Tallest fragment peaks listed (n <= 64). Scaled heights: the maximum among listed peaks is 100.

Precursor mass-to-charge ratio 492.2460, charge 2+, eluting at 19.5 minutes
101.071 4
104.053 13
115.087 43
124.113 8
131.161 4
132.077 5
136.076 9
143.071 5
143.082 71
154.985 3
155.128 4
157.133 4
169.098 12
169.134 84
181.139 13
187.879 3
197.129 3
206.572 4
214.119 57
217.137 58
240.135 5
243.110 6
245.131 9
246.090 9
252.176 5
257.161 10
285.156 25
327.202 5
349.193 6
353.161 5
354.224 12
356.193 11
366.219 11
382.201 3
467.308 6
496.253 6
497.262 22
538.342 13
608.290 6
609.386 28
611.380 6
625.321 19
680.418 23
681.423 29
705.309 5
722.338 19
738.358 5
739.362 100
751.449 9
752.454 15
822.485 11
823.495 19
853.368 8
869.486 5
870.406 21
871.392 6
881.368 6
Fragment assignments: 739.362 (y6) | 217.137 (a2) | 497.262 (y4) | 870.406 (y7) | 722.338 (y6-NH3) | 625.321 (y5) | 181.139 (y1) | 104.053 (imm. M) | 366.219 (y3) | 245.131 (b2) | 853.368 (y7-NH3) | 349.193 (y3-NH3) | 608.290 (y5-NH3) | 252.176 (y2) | 101.071 (imm. Q)
Peptide: LMNQMNAR(+6)
Certainty: 99%
Alternatives: nothing close
Modified residues: a heavy SILAC label on R8; Formula: C32[13C]6H68N14O12S2; Calculated monoisotopic mass: 982.4784 Da; Precursor mass error: -1.0 ppm; Explained intensity: 34%; Bond coverage: 7 of 7; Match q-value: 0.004; Protein match: Hydroxysteroid dehydrogenase-like protein 2 (HSDL2, Q6YN16); Organism: Homo sapiens

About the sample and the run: Origin (species): Homo sapiens. The sample: strain: MKN-74; material: cells; health: stomach cancer; fraction: fraction 7. Peptides were generated by digestion with trypsin. Instrument: Q Exactive (fragmentation by HCD).